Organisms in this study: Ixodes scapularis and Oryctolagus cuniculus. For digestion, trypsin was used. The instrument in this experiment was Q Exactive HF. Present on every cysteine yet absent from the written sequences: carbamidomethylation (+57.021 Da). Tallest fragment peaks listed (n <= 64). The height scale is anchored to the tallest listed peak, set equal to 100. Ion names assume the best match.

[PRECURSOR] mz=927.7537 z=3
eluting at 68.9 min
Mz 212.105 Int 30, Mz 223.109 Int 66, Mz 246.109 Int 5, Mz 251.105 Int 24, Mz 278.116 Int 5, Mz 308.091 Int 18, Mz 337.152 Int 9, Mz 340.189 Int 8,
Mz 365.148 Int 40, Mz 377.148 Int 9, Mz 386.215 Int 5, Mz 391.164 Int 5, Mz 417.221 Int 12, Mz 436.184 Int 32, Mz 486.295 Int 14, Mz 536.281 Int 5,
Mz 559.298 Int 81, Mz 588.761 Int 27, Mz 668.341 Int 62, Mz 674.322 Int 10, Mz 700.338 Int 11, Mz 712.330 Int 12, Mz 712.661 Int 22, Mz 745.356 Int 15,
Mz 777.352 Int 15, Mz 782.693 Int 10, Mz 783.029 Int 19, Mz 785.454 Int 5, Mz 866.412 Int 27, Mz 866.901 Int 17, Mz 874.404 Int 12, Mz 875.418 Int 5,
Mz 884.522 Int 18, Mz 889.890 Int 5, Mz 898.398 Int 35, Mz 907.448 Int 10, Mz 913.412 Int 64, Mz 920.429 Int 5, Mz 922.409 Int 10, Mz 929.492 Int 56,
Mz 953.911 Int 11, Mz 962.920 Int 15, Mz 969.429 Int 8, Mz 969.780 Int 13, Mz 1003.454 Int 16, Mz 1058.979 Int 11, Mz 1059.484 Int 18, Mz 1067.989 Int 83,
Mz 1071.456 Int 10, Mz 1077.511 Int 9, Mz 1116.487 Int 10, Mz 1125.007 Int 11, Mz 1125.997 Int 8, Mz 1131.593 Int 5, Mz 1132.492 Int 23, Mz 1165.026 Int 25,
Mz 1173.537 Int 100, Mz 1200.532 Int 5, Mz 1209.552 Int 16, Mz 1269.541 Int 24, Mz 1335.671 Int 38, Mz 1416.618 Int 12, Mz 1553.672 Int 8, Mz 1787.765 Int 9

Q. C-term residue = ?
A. Arginine (R)

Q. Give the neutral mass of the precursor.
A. 2780.239 Da, calculated as (m/z − 1.00728) × 3.

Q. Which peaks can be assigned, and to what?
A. 212.105 -> PN internal; 223.109 -> a2; 251.105 -> b2; 278.116 -> YN internal; 337.152 -> a3; 340.189 -> PLE internal; 365.148 -> b3; 436.184 -> b4; 559.298 -> y5; 674.322 -> y6; 745.356 -> y7; 777.352 -> y13++; 874.404 -> y8; 889.890 -> b16++; 898.398 -> y16++; 953.911 -> y17-H2O++; 962.920 -> y17++; 969.429 -> b9-NH3; 1003.454 -> y9; 1058.979 -> y19-H2O++; 1059.484 -> y19-NH3++; 1067.989 -> y19++; 1116.487 -> y20-NH3++; 1125.007 -> y20++; 1132.492 -> y10; 1165.026 -> y21-NH3++; 1173.537 -> y21++; 1200.532 -> y22-NH3++; 1269.541 -> y11; 1416.618 -> y12; 1553.672 -> y13

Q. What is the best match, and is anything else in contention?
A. SYNAPNPLEGANHFHEEEADGNNVR
Probability: 0.99
Not ruled out: -

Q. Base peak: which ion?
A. What appears at m/z 1173.537 is y21++, namely the last 21 residues (PNPLEGANHFHEEEADGNNVR), charge 2+.

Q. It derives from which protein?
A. Cuticle protein, putative (IscW_ISCW016309, B7P5Q4, Ixodes scapularis), residues 12 to 36.